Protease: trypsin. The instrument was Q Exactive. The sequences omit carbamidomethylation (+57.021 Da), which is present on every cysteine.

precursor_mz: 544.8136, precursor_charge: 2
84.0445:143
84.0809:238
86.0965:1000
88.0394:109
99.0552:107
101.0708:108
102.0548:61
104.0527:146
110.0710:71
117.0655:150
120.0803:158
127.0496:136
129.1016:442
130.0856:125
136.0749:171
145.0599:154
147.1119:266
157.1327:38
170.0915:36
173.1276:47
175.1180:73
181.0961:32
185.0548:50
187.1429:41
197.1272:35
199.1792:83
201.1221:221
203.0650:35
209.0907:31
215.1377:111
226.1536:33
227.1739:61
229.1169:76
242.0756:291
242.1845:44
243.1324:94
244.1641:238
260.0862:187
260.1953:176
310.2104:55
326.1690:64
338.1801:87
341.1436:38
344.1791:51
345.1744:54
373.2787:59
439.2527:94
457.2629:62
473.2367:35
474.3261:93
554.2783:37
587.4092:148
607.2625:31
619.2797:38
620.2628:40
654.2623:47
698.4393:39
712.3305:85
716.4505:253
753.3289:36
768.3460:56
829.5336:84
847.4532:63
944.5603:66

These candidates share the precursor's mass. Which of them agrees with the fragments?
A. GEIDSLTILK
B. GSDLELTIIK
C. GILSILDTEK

B = GSDLELTIIK. Tally of matched b and y ions: 5 for A, 10 for B and 1 for C.

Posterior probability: 99%
Fragment assignments:
| m/z | ion |
|---|---|
| 84.0445 | Imm-E-H2O |
| 84.0809 | Imm-K-NH3 |
| 86.0965 | Imm-L/I |
| 88.0394 | Imm-D |
| 102.0548 | Imm-E |
| 117.0655 | a2 |
| 127.0496 | b2-H2O |
| 129.1016 | y1-H2O |
| 130.0856 | y1-NH3 |
| 145.0599 | b2 |
| 147.1119 | y1 |
| 185.0548 | int(SD-H2O) |
| 187.1429 | int(LT-CO) |
| 197.1272 | int(LT-H2O) |
| 199.1792 | int(II-CO) |
| 201.1221 | int(DL-CO) |
| 203.0650 | int(SD) |
| 215.1377 | int(LT) |
| 227.1739 | int(II) |
| 229.1169 | int(DL) |
| 242.0756 | b3-H2O |
| 242.1845 | y2-H2O |
| 243.1324 | int(LE) |
| 260.0862 | b3 |
| 260.1953 | y2 |
| 326.1690 | int(ELT-H2O) |
| 344.1791 | int(ELT) |
| 373.2787 | y3 |
| 457.2629 | int(LELT) |
| 474.3261 | y4 |
| 587.4092 | y5 |
| 698.4393 | y6-H2O |
| 716.4505 | y6 |
| 829.5336 | y7 |
| 944.5603 | y8 |